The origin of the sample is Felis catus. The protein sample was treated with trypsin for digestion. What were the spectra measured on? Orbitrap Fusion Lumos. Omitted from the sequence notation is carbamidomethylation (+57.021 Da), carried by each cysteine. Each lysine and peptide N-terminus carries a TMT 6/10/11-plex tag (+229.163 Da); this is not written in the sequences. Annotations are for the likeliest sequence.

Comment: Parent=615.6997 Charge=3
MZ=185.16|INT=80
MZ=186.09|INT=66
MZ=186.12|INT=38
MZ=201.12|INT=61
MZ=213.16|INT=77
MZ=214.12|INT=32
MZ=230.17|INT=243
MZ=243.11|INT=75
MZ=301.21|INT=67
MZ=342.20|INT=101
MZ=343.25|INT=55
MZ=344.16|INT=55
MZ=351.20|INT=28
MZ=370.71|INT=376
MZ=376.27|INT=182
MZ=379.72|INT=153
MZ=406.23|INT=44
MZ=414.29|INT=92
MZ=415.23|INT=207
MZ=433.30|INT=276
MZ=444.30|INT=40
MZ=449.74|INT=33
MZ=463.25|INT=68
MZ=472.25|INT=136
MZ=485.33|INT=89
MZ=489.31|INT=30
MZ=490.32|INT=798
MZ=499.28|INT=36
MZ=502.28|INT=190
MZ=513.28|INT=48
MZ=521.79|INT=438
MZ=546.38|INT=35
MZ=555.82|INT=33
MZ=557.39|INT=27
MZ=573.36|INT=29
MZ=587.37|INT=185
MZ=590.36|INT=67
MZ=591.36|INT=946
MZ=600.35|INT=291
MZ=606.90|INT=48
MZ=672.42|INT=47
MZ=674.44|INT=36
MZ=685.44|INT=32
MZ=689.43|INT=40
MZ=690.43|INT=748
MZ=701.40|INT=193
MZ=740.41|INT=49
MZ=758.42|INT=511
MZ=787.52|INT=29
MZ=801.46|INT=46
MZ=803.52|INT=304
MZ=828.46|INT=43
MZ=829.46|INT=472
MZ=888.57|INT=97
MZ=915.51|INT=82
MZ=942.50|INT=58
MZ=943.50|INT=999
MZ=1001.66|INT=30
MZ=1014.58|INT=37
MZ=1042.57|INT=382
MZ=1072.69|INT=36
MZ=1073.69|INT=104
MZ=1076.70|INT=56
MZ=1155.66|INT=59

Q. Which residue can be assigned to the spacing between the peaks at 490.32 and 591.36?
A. Here the gap is 101.04, a match for threonine (T) with its residue mass of 101.05.

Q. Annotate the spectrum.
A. internal-VI-CO 185.16, internal-AN 186.09, internal-NV-CO 186.12, internal-VT 201.12, internal-VI 213.16, internal-NV 214.12, tag ion 230.17, internal-GAN 243.11, b1+ 301.21, internal-TGAN 344.16, y1+ 376.27, b2+ 414.29, y2+ 433.30, b3+ 485.33, y3+ 490.32, y4-H2O+ 573.36, y4+ 591.36, b4+ 600.35, y5-H2O+ 672.42, y5+ 690.43, b5+ 701.40, b6-H2O+ 740.41, b6+ 758.42, a7+ 801.46, y6+ 803.52, b7+ 829.46, a8+ 915.51, b8+ 943.50, a9+ 1014.58, b9+ 1042.57, b10+ 1155.66

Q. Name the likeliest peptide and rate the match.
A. AIADTGANVIVTGGK
Estimated confidence: confident
Alternative assignments: n/a

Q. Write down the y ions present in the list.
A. y1, y2, y3, y4, y5 and y6.

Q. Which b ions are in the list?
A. b1, b2, b3, b4, b5, b6, b7, b8, b9 and b10.

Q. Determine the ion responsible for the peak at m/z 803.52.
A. The ion y6+ accounts for m/z 803.52: the last 6 residues (IVTGGK), charge 1+.